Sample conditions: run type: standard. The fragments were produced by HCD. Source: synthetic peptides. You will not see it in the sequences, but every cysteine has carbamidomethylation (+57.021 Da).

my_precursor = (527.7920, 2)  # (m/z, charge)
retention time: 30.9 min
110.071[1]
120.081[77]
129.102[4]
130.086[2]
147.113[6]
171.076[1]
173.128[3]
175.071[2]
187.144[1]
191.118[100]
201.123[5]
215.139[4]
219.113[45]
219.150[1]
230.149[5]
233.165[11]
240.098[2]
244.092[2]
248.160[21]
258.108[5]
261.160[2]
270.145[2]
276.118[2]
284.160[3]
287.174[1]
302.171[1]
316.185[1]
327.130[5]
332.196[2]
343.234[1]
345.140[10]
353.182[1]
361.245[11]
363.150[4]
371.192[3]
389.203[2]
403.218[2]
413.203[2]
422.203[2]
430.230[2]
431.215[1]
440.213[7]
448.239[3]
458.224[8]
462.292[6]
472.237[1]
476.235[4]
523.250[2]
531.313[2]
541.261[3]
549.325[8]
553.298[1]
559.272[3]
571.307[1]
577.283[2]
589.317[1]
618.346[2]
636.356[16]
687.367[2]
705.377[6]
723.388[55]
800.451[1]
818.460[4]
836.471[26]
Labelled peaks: y1 147.11, y2 248.16, y3 361.25, y4 462.29, y5 549.33, y6 636.36, y7 723.39, y8 836.47, b2 219.11, b3 332.20, y1-H2O 129.10, y1-NH3 130.09, y2-H2O 230.15, y3-H2O 343.23, y5-H2O 531.31, y6-H2O 618.35, y7-H2O 705.38, y8-H2O 818.46, a2 191.12, IS-CO internal 173.13, SS internal 175.07, TL-CO internal 187.14, IS internal 201.12, TL internal 215.14, FI-CO internal 233.17, SST-H2O internal 258.11, FI internal 261.16, SST internal 276.12, STL-H2O internal 284.16, STL internal 302.17, TLT internal 316.19, SSST internal 363.15, SSTL internal 389.20, STLT internal 403.22, immonium F 120.08
Proposed sequence: AFISSSTLTK
Confidence: 0.99
Monoisotopic mass: 1053.5706 Da
Matched intensity: 85%
Cleavages seen: 8 of 9
Precursor neutral mass: 1053.569 Da